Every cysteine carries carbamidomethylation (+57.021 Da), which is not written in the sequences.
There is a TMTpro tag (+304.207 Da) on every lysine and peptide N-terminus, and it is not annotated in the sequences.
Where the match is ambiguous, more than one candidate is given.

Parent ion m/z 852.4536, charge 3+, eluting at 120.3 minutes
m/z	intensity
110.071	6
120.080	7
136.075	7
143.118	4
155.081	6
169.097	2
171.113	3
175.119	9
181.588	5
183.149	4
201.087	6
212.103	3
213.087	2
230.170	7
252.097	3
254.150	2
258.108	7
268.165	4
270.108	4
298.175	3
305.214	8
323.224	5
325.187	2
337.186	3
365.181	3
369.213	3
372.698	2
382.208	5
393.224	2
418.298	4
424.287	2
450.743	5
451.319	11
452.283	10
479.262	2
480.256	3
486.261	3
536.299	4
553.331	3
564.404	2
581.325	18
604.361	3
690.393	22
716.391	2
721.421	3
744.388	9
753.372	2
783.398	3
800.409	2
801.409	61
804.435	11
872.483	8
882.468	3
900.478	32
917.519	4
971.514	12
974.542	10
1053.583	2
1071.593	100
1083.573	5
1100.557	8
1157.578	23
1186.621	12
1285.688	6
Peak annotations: {"120.080": "Imm-F", "136.075": "Imm-Y", "143.118": "VA-CO internal", "155.081": "PG internal", "171.113": "VA internal", "175.119": "y(1)+", "201.087": "AE internal", "212.103": "NP internal", "213.087": "DP internal", "258.108": "AEG internal", "268.165": "PGL internal", "270.108": "DPG internal", "298.175": "PIS internal", "305.214": "tag ion", "325.187": "LNP internal", "337.186": "y(6)-NH3++", "369.213": "PISA internal", "382.208": "PGLN internal", "393.224": "y(3)+", "424.287": "a(1)+", "452.283": "b(1)+", "479.262": "y(9)-NH3++", "480.256": "y(4)+", "536.299": "y(10)++", "553.331": "a(2)+", "581.325": "b(2)+", "690.393": "y(6)+", "716.391": "a(3)+", "744.388": "b(3)+", "783.398": "b(4)-H2O+", "801.409": "b(4)+", "804.435": "y(7)+", "872.483": "a(5)+", "882.468": "b(5)-H2O+", "900.478": "b(5)+", "917.519": "y(8)+", "971.514": "b(6)+", "974.542": "y(9)+", "1053.583": "y(10)-H2O+", "1071.593": "y(10)+", "1100.557": "b(7)+", "1157.578": "b(8)+", "1186.621": "y(11)+", "1285.688": "y(12)+"}
Potential peptides:
1) FEYGVAEGIVDPGLNPISAFR | almost certain
Formula: C112[13C]7H180N26[15N]2O34
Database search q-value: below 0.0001
Source protein: Alpha-1,3-mannosyl-glycoprotein 4-beta-N-acetylglucosaminyltransferase A (Mgat4a, Q812G0)
Protein's organism: Mus musculus

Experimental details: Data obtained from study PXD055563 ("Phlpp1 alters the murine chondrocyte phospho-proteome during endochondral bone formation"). The sample under study is from Mus musculus. Sample conditions: material: chondrocytes; extract: total protein (unenriched); fraction: 06. Protease used: trypsin. The instrument in this experiment was Orbitrap Fusion Lumos.